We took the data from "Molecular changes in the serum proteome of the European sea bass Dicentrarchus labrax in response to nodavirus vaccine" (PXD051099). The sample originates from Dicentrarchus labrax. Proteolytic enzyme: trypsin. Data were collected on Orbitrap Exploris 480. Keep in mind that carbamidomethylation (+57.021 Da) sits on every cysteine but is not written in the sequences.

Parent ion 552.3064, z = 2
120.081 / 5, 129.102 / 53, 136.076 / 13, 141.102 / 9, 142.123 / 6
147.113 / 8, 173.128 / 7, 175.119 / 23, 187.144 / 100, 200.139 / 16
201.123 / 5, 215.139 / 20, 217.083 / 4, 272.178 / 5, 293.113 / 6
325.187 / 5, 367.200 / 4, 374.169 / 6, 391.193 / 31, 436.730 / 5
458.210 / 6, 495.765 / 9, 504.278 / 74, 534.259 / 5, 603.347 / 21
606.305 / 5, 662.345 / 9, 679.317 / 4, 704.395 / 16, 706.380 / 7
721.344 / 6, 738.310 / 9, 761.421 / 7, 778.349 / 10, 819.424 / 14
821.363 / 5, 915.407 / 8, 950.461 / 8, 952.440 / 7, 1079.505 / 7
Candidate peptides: {"LTQVKDSANK": "fairly confident, 95%"}
Chemical formula: C46H82N14O17; Calculated mass: 1102.5982 Da; Precursor mass error: +0.0 ppm; Matched intensity: 39%; Bond coverage: 6 of 9; Protein: Apolipoprotein A-I (LOC127362115, A0A8P4GDQ8); Residues: 40-49; Species: Dicentrarchus labrax; Cleavage: one end was not made by the enzyme; Residues the ladder does not order: D6-N9
Peak assignments: {"129.102": "y1-H2O", "147.113": "y1", "187.144": "a2", "215.139": "b2", "325.187": "b3-H2O", "436.730": "y8-NH3++", "495.765": "y9++", "534.259": "y5", "662.345": "y6", "761.421": "y7"}